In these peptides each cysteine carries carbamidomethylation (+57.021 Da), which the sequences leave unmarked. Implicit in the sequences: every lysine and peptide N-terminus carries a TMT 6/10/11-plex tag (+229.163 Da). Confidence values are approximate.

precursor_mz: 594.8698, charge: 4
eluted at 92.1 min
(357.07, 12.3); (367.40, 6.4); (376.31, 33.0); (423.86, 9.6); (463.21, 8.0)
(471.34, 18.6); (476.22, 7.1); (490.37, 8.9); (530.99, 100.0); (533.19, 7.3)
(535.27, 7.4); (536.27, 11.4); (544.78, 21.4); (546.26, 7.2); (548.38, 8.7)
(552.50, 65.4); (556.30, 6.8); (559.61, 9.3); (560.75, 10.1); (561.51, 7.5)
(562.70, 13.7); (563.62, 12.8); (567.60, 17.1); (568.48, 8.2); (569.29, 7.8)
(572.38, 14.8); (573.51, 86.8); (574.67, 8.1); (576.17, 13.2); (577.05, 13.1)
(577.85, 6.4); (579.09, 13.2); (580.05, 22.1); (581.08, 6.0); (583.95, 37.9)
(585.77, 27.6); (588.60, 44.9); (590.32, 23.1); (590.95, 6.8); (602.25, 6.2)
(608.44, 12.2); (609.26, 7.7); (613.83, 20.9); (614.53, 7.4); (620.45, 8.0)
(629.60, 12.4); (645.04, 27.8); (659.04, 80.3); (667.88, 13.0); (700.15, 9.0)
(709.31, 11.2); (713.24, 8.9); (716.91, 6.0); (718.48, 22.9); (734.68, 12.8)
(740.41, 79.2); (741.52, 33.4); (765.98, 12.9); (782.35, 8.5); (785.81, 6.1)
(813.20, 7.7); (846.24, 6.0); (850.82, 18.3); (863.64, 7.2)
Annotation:
* 376.31 = y1+ +K
* 367.40 = y2++ +K
* 530.99 = y5++ +TII
* 588.60 = y6++ +D
* 645.04 = y7++ +I
* 718.48 = y8++ +F
* 544.78 = b7++
* 659.04 = b9++ +ID
* 765.98 = b11++ +TI
* 556.30 = a3+
Plausible peptides:
  RPTTQQFIDTIIKK (high, 99%)
Modified residues: only the fixed ones
Formula: C100[13C]12H189N24[15N]3O28
Calculated monoisotopic mass: 2375.4509 Da
Bonds covered: 7 of 13
Source protein: BMP/retinoic acid-inducible neural-specific protein 1 (Brinp1, Q920P3)
Organism: Mus musculus
Order taken from the database: R1-Q6, T10-I11

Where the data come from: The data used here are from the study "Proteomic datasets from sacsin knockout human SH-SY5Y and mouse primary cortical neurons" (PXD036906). Organism(s): Mus musculus. Digestion was done with trypsin. Ion dissociation was performed by CID. Low-resolution MS/MS; allow 0.5 m/z on fragment masses.